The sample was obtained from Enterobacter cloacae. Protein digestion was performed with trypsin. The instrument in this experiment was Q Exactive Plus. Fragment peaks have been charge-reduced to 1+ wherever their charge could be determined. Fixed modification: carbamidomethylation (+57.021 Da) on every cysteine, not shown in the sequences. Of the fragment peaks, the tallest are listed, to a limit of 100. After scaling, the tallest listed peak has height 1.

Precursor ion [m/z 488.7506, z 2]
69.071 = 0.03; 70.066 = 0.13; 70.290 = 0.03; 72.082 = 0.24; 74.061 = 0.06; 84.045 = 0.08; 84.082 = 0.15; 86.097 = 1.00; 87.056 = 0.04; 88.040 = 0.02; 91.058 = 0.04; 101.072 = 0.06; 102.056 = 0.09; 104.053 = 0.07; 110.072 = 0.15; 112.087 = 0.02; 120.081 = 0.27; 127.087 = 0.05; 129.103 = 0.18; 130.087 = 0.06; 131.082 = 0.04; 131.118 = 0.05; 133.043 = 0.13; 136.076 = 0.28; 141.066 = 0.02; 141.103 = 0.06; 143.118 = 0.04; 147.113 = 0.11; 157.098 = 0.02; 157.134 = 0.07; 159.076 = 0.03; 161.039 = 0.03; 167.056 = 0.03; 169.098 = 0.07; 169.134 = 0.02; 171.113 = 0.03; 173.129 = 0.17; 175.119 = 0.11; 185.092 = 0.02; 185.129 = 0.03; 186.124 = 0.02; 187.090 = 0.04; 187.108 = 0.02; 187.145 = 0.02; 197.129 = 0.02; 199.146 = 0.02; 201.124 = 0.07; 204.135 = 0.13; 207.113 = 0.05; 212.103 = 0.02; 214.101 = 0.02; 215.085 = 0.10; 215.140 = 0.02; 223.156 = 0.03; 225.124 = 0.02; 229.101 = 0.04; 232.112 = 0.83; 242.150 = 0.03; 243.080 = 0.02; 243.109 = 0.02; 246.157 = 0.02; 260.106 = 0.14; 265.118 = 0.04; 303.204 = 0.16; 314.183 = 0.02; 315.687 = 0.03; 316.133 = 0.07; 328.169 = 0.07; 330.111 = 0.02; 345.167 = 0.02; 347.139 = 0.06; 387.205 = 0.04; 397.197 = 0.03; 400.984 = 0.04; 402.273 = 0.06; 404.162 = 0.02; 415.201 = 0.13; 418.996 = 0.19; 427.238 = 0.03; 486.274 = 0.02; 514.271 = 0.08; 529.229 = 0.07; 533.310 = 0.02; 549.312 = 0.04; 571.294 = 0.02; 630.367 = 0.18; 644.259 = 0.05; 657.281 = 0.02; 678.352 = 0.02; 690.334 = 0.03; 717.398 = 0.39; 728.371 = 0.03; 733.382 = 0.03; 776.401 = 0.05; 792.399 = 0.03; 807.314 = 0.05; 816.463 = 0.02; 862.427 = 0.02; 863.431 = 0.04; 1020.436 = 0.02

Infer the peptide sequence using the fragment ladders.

Since the precursor at m/z 488.7506 has charge 2+, its neutral mass is 975.487 Da.

y series, read from the C-terminus, starting from water plus a proton (19.018):
y1 147.113: +128.095 = K
y2 204.135: +57.022 = G
y3 303.204: +99.069 = V
y4 402.273: +99.069 = V
y5 533.310: +131.037 = M
y6 630.367: +97.057 = P
y7 717.398: +87.031 = S
y8 816.463: +99.065 = V
Gap between the last y ion and the whole peptide (MH+): 160.03 = C(+57.02)

Reading from the N-terminal end, the b series starts at a proton (1.007):
b2 260.106: +259.099 = possibly C(+57.02) + V, or M + Q (order not shown)
b3 347.139: +87.033 = S

Spectrum assigned to CVSPMVVGK (calc. 975.488 Da).

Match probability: 99%
Peak annotations:
| m/z | ion |
|---|---|
| 147.113 | y(1) |
| 204.135 | y(2) |
| 303.204 | y(3) |
| 402.273 | y(4) |
| 533.310 | y(5) |
| 630.367 | y(6) |
| 315.687 | y(6)++ |
| 717.398 | y(7) |
| 816.463 | y(8) |
| 260.106 | b(2) |
| 347.139 | b(3) |
| 129.103 | y(1)-H2O |
| 130.087 | y(1)-NH3 |
| 186.124 | y(2)-H2O |
| 187.108 | y(2)-NH3 |
| 133.043 | a(1) |
| 232.112 | a(2) |
| 316.133 | internal SPM |
| 328.169 | internal PMV |
| 387.205 | internal MVVG |
| 415.201 | internal VSPM |
| 427.238 | internal PMVV |
| 70.066 | immonium P |
| 72.082 | immonium V |
| 84.082 | immonium K-NH3 |
| 104.053 | immonium M |